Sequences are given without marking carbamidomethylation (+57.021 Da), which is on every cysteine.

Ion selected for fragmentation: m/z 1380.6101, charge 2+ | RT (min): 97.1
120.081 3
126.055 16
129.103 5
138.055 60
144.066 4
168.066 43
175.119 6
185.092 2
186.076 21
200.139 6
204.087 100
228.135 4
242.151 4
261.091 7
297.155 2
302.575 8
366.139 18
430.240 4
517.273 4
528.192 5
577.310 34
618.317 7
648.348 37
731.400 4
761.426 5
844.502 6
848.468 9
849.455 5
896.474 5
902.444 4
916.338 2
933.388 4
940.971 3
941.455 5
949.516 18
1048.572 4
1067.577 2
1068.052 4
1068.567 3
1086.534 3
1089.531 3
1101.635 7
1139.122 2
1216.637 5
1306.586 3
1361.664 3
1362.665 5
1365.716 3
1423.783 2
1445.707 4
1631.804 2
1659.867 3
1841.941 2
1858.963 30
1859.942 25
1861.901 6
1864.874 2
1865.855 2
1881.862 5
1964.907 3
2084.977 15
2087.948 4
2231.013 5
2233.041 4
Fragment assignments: [(175.119, "y1+"), (577.310, "y5+"), (648.348, "y6+"), (761.426, "y7+"), (848.468, "y8+"), (949.516, "y9+"), (1048.572, "y10+"), (261.091, "b2+"), (933.388, "b8+"), (1361.664, "y13-H2O+"), (1362.665, "y13-NH3+"), (916.338, "b8-NH3+"), (138.055, "HexNAc fragment oxonium"), (144.066, "HexNAc fragment oxonium"), (168.066, "HexNAc-2H2O oxonium"), (186.076, "HexNAc-H2O oxonium"), (204.087, "HexNAc oxonium"), (366.139, "HexHexNAc oxonium"), (528.192, "Hex2HexNAc oxonium"), (941.455, "Y0++"), (1306.586, "Y4++"), (1881.862, "Y0+"), (2084.977, "Y1+"), (2231.013, "Y1+Fuc+"), (185.092, "internal-PS"), (120.081, "imm. F")]
Proposed peptides:
  MEIEGCN[+876.3223]VTSIAPSAFR picked at isotope +2	90%
Mods: an N-glycan of composition HexNAc2Hex2Fuc1 on N7
Calculated mass: 2757.1984 Da
Intensity explained: 67%
Cleavages seen: 8 of 16
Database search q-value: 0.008
Protein match: Uncharacterized protein (GEV33_013483, A0A8J6H768)
Species: Tenebrio molitor
Neutral mass: 2759.206 Da (M+2 peak)
Stretches of unproven order: M1-E2, I3-N7, P13-F16

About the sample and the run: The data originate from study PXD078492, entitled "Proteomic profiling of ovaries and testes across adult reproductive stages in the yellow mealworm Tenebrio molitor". Source species: Tenebrio molitor. Sample conditions: material: ovary; time: 1 days post-eclosion. The digest was prepared with trypsin. Fragmentation: HCD; instrument: Q Exactive HF.